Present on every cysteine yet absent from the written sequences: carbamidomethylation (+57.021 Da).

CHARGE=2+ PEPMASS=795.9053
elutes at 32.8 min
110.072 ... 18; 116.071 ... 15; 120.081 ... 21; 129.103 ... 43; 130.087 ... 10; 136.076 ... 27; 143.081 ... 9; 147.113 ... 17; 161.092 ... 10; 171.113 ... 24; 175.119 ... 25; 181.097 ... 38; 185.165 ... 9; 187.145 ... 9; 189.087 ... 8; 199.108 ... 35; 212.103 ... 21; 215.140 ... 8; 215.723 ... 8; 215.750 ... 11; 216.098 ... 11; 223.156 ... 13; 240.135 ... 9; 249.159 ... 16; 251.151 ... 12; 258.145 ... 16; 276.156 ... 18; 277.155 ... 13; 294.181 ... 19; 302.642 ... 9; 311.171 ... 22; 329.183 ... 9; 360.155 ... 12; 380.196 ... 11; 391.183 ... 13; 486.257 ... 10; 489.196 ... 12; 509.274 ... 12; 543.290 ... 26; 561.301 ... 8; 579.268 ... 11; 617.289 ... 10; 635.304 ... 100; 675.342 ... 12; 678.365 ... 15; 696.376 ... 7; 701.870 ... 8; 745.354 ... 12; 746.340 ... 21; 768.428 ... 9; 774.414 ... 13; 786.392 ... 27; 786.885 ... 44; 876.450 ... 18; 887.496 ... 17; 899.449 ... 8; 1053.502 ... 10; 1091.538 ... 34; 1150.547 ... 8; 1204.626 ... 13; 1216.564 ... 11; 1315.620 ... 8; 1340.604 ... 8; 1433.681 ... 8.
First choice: STPTLSQLQPFDEK (confidence 0.99)
Modified residues: none | Elemental formula: C70H111N17O25 | Monoisotopic mass: 1589.7937 Da | Precursor mass error: +1.5 ppm | Bonds covered: 8 of 13 | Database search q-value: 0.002 | Precursor neutral mass: 1589.796 Da | Specificity: one end was not made by the enzyme | Order taken from the database: S1-T2, P3-T4, S6-Q7, L8-Q9, P10-F11
Ions assigned: {"y1": 147.113, "y2": 276.156, "y3": 391.183, "y5": 635.304, "y7": 876.450, "y9": 1091.538, "y10": 1204.626, "y12^2+": 701.870, "b2": 189.087, "y1-18": 129.103, "y1-17": 130.087, "y5-18": 617.289, "y6-18": 745.354, "y6-17": 746.340, "a2": 161.092, "a3": 258.145, "int LSQ-18": 311.171, "int LSQ": 329.183, "int PFD": 360.155, "int PFDE": 489.196, "imm F": 120.081}

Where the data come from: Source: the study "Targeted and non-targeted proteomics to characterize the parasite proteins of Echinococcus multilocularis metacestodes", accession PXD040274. The sample under study is from Echinococcus multilocularis. Proteins were cut into peptides with trypsin. The experiment used HCD for fragmentation.